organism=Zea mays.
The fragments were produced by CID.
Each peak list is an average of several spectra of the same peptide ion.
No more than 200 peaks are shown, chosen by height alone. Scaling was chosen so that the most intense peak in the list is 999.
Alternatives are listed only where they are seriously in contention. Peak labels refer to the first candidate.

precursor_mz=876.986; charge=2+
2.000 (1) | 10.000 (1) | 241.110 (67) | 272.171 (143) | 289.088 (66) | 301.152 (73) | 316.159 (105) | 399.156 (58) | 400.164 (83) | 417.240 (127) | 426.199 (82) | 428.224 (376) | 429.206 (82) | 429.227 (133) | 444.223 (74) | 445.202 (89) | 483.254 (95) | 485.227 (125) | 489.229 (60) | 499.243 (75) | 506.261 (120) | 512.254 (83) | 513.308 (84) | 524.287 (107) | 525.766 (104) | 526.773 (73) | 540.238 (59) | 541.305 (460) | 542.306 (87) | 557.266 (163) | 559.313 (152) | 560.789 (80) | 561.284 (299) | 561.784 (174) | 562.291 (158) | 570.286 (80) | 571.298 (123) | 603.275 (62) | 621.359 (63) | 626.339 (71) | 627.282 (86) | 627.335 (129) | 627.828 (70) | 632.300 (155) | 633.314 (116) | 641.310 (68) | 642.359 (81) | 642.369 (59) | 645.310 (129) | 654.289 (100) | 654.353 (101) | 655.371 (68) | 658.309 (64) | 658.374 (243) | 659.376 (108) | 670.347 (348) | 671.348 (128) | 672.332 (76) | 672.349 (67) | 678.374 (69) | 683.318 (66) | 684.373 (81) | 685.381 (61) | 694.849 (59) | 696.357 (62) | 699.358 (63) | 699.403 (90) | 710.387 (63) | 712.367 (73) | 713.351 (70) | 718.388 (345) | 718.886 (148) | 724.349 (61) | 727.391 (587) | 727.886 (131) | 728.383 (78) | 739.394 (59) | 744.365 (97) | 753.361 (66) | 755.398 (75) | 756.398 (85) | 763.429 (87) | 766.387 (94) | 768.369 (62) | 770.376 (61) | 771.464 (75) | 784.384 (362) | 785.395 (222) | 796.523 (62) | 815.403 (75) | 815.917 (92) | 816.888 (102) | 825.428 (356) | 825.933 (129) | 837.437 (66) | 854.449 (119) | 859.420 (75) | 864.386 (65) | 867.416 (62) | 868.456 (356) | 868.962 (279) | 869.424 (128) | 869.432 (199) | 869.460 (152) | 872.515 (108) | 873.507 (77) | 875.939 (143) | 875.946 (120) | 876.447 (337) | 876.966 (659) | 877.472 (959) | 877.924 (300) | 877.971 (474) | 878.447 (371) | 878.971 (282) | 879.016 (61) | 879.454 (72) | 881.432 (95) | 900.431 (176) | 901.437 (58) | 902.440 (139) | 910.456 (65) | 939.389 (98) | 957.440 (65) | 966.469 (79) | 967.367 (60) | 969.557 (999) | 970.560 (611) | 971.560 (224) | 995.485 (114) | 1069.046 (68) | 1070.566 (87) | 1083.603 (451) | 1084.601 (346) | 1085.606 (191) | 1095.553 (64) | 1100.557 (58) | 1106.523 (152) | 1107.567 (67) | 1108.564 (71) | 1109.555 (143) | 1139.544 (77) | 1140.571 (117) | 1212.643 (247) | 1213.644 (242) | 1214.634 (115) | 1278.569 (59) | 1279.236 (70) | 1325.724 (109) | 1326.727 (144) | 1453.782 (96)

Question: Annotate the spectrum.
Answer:
  272.171 a2
  417.240 y3
  428.224 b3
  429.227 b3 iso1
  485.227 int(QLEN)
  513.308 a4
  541.305 b4
  542.306 b4 iso1
  559.313 y5
  642.359 a5
  654.353 y12-H2O²⁺
  658.374 y6
  659.376 y6 iso1
  670.347 b5
  671.348 b5 iso1
  672.349 b5 iso2
  718.388 y13-H2O²⁺
  718.886 y13-H2O²⁺ iso1
  727.391 y13²⁺
  727.886 y13²⁺ iso1
  728.383 y13²⁺ iso2
  756.398 a6
  766.387 b6-H2O
  771.464 y7
  784.384 b6
  785.395 b6 iso1
  868.456 precursor-NH3²⁺
  868.962 precursor-NH3²⁺ iso1
  869.460 precursor-NH3²⁺ iso2
  872.515 y8
  873.507 y8 iso1
  876.966 precursor²⁺
  877.472 precursor²⁺ iso1
  877.971 precursor²⁺ iso2
  881.432 b7
  969.557 y9
  970.560 y9 iso1
  971.560 y9 iso2
  1083.603 y10
  1084.601 y10 iso1
  1085.606 y10 iso2
  1212.643 y11
  1213.644 y11 iso1
  1214.634 y11 iso2
  1325.724 y12
  1326.727 y12 iso1
  1453.782 y13

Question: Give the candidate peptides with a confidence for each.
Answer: WIQLENPTIVAALER
Chance of being right: 0.99